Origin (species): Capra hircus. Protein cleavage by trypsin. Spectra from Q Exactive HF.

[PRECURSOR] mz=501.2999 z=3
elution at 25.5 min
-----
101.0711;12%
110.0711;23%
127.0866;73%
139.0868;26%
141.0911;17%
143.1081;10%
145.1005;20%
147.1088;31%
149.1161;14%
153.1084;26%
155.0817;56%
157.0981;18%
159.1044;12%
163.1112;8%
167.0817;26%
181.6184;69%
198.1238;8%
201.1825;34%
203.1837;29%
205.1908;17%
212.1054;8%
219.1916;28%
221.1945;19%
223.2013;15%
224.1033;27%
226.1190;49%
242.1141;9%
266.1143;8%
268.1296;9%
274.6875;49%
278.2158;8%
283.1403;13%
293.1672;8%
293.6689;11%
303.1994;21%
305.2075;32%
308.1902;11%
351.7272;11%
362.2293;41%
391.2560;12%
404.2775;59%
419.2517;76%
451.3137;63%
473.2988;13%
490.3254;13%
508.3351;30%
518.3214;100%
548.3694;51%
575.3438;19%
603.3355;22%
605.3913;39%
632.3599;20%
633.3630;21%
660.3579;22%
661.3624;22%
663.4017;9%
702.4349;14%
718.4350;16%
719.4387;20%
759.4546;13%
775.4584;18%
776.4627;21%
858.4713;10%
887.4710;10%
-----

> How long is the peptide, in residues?
9 residues.

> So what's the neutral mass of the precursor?
1500.878 Da, calculated as (m/z − 1.00728) × 3.

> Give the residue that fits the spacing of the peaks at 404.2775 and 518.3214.
Gap 114.0439: asparagine (N), residue mass 114.0429.

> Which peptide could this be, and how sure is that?
- [iTRAQ8plex]-VNPQGPGPK[iTRAQ8plex] (99%)

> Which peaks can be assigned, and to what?
mz,ion
101.0711,immonium Q
274.6875,y2^2
283.1403,internal PQG
303.1994,y3^2
351.7272,y4^2
404.2775,b1
451.3137,y1
490.3254,a2
518.3214,b2
548.3694,y2
605.3913,y3
702.4349,y4
759.4546,y5

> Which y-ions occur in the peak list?
y1, y2, y3, y4 and y5.

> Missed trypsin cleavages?
It has none.

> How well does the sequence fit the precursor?
The calculated value is m/z 501.3031, and the resulting error is -6.3 ppm.

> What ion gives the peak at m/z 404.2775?
At m/z 404.2775: b1, corresponding to the first residue (V), charge 1+.